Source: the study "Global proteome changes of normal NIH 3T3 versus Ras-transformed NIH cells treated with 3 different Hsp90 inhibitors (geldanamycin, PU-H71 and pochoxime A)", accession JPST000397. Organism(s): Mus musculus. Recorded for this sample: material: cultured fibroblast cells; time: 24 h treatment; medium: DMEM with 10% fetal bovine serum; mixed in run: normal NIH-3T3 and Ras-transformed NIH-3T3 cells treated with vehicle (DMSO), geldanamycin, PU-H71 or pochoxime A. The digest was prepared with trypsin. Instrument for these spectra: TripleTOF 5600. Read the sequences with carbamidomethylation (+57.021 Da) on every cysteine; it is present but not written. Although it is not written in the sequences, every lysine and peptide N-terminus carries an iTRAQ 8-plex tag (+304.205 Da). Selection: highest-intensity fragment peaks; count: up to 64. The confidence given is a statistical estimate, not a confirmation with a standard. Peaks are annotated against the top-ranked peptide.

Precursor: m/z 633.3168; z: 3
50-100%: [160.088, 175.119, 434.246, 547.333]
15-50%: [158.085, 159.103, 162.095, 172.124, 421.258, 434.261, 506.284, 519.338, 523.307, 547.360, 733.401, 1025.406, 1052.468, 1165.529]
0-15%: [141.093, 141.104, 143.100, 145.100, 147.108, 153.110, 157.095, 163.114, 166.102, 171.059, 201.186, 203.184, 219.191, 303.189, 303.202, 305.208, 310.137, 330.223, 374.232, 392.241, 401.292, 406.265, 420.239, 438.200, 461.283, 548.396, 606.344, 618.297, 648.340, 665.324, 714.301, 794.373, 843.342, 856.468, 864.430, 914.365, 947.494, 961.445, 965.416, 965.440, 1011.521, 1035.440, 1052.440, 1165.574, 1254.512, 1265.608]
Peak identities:
y1	175.119
y3	421.258
y5	665.324
y6	794.373
y8	965.440
y9	1052.468
y10	1165.529
b1	392.241
b2	506.284
b4	733.401
y9-NH3	1035.440
a3	606.344
Peptide matches:
#1 SNQVLSGNEEDFVR - 90%
Modified residues: only the fixed ones | Elemental formula: C73[13C]7H128N23[15N]O29 | Monoisotopic mass: 1896.9484 Da | Bond coverage: 9 of 13 | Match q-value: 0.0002 | From protein: Interleukin-6 receptor subunit beta (Il6st, Q00560) | Residues: 832-845 | Species: Mus musculus | Precursor neutral mass: 1896.929 Da